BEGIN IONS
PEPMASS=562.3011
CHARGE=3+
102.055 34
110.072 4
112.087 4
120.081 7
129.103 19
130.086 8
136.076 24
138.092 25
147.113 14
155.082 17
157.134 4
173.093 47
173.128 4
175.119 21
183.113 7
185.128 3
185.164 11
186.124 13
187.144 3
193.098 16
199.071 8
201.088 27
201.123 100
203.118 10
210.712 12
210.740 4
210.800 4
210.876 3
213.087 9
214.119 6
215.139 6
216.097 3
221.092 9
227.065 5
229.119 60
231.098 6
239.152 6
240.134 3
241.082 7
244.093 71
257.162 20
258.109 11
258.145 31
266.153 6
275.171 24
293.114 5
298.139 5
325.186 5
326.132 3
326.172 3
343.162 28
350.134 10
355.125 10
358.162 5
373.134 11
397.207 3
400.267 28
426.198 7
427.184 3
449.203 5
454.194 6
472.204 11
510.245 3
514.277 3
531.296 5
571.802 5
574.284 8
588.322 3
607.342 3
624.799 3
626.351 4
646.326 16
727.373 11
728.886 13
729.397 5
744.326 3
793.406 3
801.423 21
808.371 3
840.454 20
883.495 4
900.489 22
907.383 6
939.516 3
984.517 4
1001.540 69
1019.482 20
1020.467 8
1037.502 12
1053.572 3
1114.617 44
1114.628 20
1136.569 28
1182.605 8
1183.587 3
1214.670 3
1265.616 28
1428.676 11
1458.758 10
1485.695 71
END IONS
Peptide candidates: not identified

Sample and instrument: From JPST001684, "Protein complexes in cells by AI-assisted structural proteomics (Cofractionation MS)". Species sampled: Bacillus subtilis subsp. subtilis str. 168. Sample details: strain: 168. The protease here was trypsin. The spectra were recorded on Q Exactive.